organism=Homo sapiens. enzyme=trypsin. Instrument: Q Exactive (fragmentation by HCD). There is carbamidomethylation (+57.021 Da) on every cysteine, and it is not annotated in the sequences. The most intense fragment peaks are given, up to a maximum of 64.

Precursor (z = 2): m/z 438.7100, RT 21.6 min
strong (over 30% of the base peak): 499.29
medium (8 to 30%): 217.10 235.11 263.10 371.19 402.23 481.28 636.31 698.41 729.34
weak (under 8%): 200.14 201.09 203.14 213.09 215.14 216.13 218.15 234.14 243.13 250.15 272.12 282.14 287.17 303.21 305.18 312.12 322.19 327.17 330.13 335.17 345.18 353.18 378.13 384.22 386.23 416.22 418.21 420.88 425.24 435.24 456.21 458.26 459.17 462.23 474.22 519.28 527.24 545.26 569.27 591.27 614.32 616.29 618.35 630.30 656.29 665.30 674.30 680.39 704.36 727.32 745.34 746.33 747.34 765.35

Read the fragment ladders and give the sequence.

The precursor appears at m/z 438.7100 with charge 2+; its neutral mass is 875.405 Da.

Stepping through the y ions from the C-terminus, beginning from water plus a proton (19.018):
y2 218.15: +199.13 = perhaps A + K (order unknown)
y3 305.18: +87.03 = S
y4 402.23: +97.05 = P
y5 499.29: +97.06 = P
y6 614.32: +115.03 = D
y7 729.34: +115.02 = D
Gap between the last y ion and the whole peptide (MH+): 147.07 = F

b series (read from the N-terminus; start 1.007, a proton):
b2 263.10: +262.09 = perhaps D + F, or M + M (order unknown)
b3 378.13: +115.03 = D

The steps fix FDDPPS[199.13 Da], where a mass stands for residues that they leave open.

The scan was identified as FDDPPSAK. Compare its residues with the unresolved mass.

199.13 Da is AK, whose residues add up to 199.132.
Whole peptide: calculated 875.402 Da, measured 875.405.

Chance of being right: 99%
What each peak is: 200.14 -> y2-H2O | 213.09 -> internal DP | 218.15 -> y2 | 235.11 -> a2 | 250.15 -> y5 2+ | 263.10 -> b2 | 282.14 -> internal PPS | 287.17 -> y3-H2O | 305.18 -> y3 | 353.18 -> internal PPSA | 378.13 -> b3 | 384.22 -> y4-H2O | 402.23 -> y4 | 481.28 -> y5-H2O | 499.29 -> y5 | 614.32 -> y6 | 729.34 -> y7